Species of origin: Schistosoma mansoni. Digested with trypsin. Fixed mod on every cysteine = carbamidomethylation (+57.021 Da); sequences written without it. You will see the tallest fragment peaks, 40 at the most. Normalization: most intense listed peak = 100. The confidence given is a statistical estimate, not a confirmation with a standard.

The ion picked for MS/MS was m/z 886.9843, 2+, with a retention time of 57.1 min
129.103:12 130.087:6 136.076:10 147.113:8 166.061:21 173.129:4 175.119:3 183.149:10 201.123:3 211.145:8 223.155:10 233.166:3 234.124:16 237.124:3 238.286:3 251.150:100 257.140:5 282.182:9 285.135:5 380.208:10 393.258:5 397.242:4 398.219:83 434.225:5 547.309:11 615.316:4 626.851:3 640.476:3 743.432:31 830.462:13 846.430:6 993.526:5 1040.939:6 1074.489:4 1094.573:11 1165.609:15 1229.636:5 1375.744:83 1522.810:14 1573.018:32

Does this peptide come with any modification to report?
Nope.

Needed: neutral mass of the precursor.
It is 1771.954 Da, since (m/z − 1.00728) × 2 gives that value.

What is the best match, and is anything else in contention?
IHFPLATYSPVISAEK (confidence 99%)

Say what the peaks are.
129.10 (y(1)-H2O), 130.09 (y(1)-NH3), 136.08 (Y immonium), 147.11 (y(1)), 173.13 (internal-IS-CO), 183.15 (internal-PL-CO), 201.12 (internal-IS), 211.15 (internal-PL), 223.16 (a(2)), 251.15 (b(2)), 257.14 (internal-HF-CO), 282.18 (internal-PLA), 285.14 (internal-HF), 380.21 (b(3)-H2O), 397.24 (internal-SPVI), 398.22 (b(3)), 434.23 (y(4)), 547.31 (y(5)), 743.43 (y(7)), 830.46 (y(8)), 993.53 (y(9)), 1094.57 (y(10)), 1165.61 (y(11)), 1375.74 (y(13)), 1522.81 (y(14))

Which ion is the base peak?
The ion observed at m/z 251.150 is b(2). It represents the first 2 residues (IH), charge 1+.

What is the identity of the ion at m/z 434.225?
That peak, m/z 434.225, is y(4): the last 4 residues (SAEK), charge 1+.